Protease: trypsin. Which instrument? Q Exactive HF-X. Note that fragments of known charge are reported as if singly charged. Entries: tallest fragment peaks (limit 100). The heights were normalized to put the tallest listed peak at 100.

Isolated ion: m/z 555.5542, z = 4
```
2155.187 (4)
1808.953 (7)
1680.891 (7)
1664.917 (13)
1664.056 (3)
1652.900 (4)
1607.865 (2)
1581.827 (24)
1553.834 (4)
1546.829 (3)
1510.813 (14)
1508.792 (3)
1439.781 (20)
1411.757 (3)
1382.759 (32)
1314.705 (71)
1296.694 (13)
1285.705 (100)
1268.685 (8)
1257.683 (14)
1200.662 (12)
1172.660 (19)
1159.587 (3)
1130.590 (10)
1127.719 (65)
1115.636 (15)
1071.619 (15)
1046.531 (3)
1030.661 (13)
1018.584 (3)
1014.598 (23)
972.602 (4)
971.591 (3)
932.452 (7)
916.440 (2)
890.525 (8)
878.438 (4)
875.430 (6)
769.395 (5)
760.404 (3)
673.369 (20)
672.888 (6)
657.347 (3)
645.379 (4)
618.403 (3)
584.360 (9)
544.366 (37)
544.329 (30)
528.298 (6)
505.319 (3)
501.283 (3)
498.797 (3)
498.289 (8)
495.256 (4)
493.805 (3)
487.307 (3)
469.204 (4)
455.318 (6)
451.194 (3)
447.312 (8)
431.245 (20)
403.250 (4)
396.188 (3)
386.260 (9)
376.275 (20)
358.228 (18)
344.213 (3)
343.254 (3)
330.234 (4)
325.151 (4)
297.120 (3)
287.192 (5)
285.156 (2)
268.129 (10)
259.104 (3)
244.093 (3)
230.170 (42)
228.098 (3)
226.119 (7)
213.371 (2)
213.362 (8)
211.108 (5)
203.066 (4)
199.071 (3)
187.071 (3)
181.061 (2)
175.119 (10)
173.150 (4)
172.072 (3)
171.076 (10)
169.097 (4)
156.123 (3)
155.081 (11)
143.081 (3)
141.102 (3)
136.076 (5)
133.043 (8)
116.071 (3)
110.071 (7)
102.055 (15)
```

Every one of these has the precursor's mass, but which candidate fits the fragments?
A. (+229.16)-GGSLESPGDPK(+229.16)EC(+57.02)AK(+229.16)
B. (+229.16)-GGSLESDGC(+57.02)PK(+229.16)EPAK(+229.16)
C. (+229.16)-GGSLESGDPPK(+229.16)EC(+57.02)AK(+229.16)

Answer B: (+229.16)-GGSLESDGC(+57.02)PK(+229.16)EPAK(+229.16). In terms of matched b and y ions, the counts are 9 for A, 15 for B and 10 for C.

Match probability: 0.99
What each peak is:
1127.719: y6
230.170: tag ion
544.366: y3
544.329: b4
673.369: b5
376.275: y1
431.245: b3
102.055: immonium E
1030.661: y5
584.360: int. PK(+229.16)E
133.043: immonium C(cam)
447.312: y2
932.452: b8
672.888: y8^2+
875.430: b7
287.192: b1
645.379: a5
878.438: b13-NH3^2+
403.250: a3
1546.829: y10
344.213: b2
760.404: b6